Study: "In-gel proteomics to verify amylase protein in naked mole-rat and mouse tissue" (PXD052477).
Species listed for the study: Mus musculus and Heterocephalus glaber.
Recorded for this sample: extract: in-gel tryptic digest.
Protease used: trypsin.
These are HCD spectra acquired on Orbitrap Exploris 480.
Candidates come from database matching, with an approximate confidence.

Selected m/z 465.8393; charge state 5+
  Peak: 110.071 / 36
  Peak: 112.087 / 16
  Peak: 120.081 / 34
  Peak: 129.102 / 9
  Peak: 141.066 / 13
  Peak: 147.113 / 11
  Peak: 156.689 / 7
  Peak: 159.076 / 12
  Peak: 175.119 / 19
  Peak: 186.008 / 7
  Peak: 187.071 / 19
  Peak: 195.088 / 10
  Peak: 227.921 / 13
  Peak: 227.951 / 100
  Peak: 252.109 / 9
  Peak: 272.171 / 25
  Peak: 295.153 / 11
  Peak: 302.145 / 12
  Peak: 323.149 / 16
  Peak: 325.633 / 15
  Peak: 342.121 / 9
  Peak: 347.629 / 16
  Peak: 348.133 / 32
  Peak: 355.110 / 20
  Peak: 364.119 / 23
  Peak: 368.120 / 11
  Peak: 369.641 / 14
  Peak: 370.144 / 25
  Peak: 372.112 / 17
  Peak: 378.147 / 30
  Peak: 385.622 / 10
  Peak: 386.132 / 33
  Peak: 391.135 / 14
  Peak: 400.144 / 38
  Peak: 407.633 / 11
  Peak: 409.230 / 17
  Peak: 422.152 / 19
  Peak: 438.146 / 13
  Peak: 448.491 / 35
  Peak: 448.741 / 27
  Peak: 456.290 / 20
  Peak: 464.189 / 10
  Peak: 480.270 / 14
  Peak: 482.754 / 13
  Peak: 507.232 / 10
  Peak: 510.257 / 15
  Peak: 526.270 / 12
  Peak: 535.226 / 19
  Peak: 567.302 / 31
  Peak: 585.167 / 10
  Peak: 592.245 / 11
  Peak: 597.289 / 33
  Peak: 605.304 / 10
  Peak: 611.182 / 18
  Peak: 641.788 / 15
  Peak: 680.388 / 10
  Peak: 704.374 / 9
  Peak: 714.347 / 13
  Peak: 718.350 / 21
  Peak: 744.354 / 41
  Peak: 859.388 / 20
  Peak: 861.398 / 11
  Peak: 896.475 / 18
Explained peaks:
110.071 → imm(H)
112.087 → imm(R-NH3)
120.081 → imm(F)
175.119 → y1
272.171 → y2
295.153 → a4
323.149 → b4
409.230 → y3
480.270 → y4
507.232 → a6
535.226 → b6
567.302 → y5
680.388 → y6
714.347 → b14^2
Suggested sequence: AGGHPDPDKNRPNAAFLSAHPR - 90%
Modified residues: none
Elemental formula: C100H153N35O30
Monoisotopic mass: 2324.1523 Da
Error: +3.4 ppm
Matched intensity: 23%
Backbone bonds with an ion: 9 of 21
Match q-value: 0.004
Protein: Tubulin-specific chaperone E (Tbce, Q8CIV8)
Position in protein: 393-414
Organism: Mus musculus
Precursor neutral mass: 2324.160 Da
Order not shown by the fragments: A1-H4, P5-D6, P7-A14, A15-F16